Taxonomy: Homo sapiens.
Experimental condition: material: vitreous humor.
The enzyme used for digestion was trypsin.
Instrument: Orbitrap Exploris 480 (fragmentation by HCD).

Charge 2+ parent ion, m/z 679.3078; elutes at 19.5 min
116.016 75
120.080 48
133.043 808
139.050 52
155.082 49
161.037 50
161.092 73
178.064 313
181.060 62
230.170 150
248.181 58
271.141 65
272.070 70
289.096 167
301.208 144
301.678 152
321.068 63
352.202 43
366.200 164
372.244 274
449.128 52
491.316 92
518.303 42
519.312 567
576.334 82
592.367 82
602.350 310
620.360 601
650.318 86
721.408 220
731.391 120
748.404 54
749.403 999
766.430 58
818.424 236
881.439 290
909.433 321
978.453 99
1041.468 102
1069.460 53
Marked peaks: 161.09: y2; 301.21: b1; 372.24: b2; 519.31: b3; 620.36: b4; 749.40: b5; 909.43: b6; 1069.46: b7; 271.14: y3-H2O; 602.35: b4-H2O; 731.39: b5-H2O; 491.32: a3; 592.37: a4; 721.41: a5; 881.44: a6; 1041.47: a7; 289.10: int(C[Carbamidomethyl]Q); 321.07: int(C[Carbamidomethyl]C[Carbamidomethyl]); 449.13: int(C[Carbamidomethyl]C[Carbamidomethyl]Q); 120.08: F immonium; 133.04: C(cam) immonium; 230.17: tag ion
Rank 1: [TMT6plex]-AAFTEC[Carbamidomethyl]C[Carbamidomethyl]QAA
Confidence: very high
Modified residues: a TMT 6/10/11-plex tag on the N-terminus, carbamidomethylation on C6 and carbamidomethylation on C7
Chemical formula: C53[13C]4H89N14[15N]O19S2
Mass error: +0.4 ppm
Explained intensity: 76%
Bond coverage: 8 of 9
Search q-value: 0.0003
Protein: Albumin (ALB, P02768)
Position in protein: 187-196
Species: Homo sapiens
Neutral mass: 1356.601 Da
Cleavage: one end was not made by the enzyme